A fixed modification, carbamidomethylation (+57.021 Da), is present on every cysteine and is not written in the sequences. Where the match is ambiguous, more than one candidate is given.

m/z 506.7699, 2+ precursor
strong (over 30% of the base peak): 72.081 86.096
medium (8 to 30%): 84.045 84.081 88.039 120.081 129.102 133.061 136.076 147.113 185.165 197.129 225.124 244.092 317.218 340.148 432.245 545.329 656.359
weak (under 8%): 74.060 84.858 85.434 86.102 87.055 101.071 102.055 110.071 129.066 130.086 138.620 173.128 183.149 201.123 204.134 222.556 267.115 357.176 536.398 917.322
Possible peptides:
#1 (pyro)-QLDQLDGLK (0.55)
#2 (pyro)-QLDQLDGIK (0.40)
Interpreted peaks under the best match: 84.05: a1, 84.08: immonium K-NH3, 86.10: immonium L/I, 88.04: immonium D, 101.07: immonium Q, 129.10: y1-H2O, 130.09: y1-NH3, 147.11: y1, 197.13: a2, 225.12: b2, 244.09: DQ internal, 317.22: y3, 340.15: b3, 357.18: LDQ internal, 432.25: y4, 545.33: y5, 656.36: y6-NH3

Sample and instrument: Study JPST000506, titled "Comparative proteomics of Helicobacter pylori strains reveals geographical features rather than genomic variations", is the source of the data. Sample details: organism: Helicobacter pylori. The sample was digested using trypsin.